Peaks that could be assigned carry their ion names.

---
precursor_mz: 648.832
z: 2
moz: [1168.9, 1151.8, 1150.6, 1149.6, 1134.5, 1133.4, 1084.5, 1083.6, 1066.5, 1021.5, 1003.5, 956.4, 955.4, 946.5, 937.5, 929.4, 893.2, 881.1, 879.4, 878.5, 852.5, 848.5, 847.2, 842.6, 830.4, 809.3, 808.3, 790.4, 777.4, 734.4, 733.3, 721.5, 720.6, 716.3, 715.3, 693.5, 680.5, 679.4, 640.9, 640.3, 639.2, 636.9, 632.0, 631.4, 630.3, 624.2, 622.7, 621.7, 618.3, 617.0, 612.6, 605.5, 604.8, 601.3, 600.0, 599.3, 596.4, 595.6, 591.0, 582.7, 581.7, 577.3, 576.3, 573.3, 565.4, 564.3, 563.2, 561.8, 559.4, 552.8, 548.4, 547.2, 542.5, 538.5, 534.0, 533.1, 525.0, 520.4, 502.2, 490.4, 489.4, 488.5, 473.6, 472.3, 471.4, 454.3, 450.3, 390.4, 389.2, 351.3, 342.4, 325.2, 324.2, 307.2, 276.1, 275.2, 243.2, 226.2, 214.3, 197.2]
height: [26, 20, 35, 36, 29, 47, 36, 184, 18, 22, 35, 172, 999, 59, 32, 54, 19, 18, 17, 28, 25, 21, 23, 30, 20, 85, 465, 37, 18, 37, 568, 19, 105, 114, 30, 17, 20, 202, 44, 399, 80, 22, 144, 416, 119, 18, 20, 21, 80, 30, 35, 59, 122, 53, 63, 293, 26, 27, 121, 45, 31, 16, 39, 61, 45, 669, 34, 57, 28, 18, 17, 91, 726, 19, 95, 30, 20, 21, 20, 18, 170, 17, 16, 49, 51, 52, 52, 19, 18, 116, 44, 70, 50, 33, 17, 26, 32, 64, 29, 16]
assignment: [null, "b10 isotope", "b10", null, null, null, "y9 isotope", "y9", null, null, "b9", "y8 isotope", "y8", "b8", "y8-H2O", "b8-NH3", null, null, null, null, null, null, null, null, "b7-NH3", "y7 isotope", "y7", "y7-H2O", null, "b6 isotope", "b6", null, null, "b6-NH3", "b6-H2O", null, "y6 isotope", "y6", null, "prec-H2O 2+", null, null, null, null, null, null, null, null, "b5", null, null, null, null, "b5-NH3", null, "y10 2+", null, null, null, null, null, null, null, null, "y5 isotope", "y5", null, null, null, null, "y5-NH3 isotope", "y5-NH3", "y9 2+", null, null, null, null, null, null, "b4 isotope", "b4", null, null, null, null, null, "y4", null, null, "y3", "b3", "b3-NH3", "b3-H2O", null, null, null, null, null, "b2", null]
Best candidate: VNKFEDNVGFK [confident, 99%]
Formula: C59H89N15O18 | Cleavages seen: 10 of 10 | Observed mass: 1295.649 Da | Order taken from the database: none

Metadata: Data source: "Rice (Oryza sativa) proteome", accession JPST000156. Organism of origin: Oryza sativa. Cleavage enzyme: trypsin. Measurements were performed with LTQ Orbitrap as the instrument. Fragments were measured at unit resolution, so match them within 0.5 m/z.